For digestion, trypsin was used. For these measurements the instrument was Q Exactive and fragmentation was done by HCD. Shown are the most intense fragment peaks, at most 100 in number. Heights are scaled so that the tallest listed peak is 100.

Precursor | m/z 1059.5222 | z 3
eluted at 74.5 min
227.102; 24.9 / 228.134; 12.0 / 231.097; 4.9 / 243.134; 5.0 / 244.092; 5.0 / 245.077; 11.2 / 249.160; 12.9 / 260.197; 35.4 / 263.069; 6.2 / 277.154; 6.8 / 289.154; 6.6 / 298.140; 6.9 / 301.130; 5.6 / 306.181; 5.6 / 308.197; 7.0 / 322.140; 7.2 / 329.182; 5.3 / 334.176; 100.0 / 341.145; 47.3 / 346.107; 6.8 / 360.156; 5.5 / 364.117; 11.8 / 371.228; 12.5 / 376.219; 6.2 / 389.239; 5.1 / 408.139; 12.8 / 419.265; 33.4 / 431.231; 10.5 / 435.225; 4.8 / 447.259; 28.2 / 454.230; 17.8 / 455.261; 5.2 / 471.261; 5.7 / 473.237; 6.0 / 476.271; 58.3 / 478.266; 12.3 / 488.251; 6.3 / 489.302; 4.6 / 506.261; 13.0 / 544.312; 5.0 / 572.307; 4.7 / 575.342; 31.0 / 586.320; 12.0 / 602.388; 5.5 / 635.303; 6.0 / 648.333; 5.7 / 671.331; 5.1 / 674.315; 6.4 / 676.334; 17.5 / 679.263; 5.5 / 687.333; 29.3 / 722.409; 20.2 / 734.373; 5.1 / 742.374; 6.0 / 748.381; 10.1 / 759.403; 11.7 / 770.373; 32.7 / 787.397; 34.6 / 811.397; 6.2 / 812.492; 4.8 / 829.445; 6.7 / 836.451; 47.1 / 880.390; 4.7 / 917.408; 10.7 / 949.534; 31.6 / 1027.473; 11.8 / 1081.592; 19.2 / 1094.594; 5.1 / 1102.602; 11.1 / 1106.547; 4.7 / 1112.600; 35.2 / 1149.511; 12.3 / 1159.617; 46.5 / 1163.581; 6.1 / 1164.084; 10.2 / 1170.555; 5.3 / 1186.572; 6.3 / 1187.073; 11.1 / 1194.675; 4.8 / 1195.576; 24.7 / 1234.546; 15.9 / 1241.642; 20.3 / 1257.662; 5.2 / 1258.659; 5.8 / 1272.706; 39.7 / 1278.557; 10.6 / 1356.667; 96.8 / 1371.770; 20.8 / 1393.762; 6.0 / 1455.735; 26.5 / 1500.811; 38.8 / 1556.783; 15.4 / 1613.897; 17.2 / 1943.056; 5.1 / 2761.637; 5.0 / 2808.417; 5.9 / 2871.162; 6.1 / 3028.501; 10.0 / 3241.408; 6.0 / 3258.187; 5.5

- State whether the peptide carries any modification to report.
  Yes, record oxidation on M14.

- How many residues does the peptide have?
  The peptide has 27 residues.

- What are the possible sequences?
  1) IGYLPENPPLYTDM(+15.99)TVDEYLNFVSELK [99%]

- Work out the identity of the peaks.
  260.197 -> y(2) +LK | 389.239 -> y(3) +E | 476.271 -> y(4) +S | 575.342 -> y(5) +V | 722.409 -> y(6) +F | 836.451 -> y(7) +N | 949.534 -> y(8) +L | 1112.600 -> y(9) +Y | 1241.642 -> y(10) +E | 1356.667 -> y(11) +D | 1455.735 -> y(12) +V | 1556.783 -> y(13) +T | 1195.576 -> y(20)++ | 334.176 -> b(3) +IGY | 447.259 -> b(4) +L | 544.312 -> b(5) +P | 787.397 -> b(7) +EN | 1094.594 -> b(10) +PPL | 1257.662 -> b(11) +Y | 371.228 -> y(3)-H2O | 1163.581 -> y(20)-CH4SO++ | 1186.572 -> y(20)-H2O++ | 1187.073 -> y(20)-NH3++ | 770.373 -> b(7)-NH3 | 306.181 -> a(3) | 419.265 -> a(4) | 759.403 -> a(7) | 227.102 -> int PE | 228.134 -> int LN | 243.134 -> int EL | 244.092 -> int EN | 245.077 -> int DE | 249.160 -> int YL-CO | 263.069 -> int DM(+15.99) | 277.154 -> int YL | 308.197 -> int PPL | 341.145 -> int PEN | 346.107 -> int TDM(+15.99)-H2O | 364.117 -> int TDM(+15.99) | 408.139 -> int DEY | 431.231 -> int GYLP | 454.230 -> int LPEN | 471.261 -> int PPLY | 572.307 -> int PPLYT | 648.333 -> int PENPPL | 687.333 -> int PPLYTD | 1164.084 -> y(20)-CH4SO++ M+1 | 1258.659 -> b(11) M+1

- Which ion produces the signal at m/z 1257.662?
  m/z 1257.662 is due to b(11), that is, the first 11 residues (IGYLPENPPLY), charge 1+.

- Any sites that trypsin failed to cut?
  Missed sites: 0.

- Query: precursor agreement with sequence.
  Theoretical m/z 1059.5177; mass error +4.3 ppm.

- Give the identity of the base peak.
  The ion b(3) accounts for m/z 334.176: the first 3 residues (IGY), charge 1+.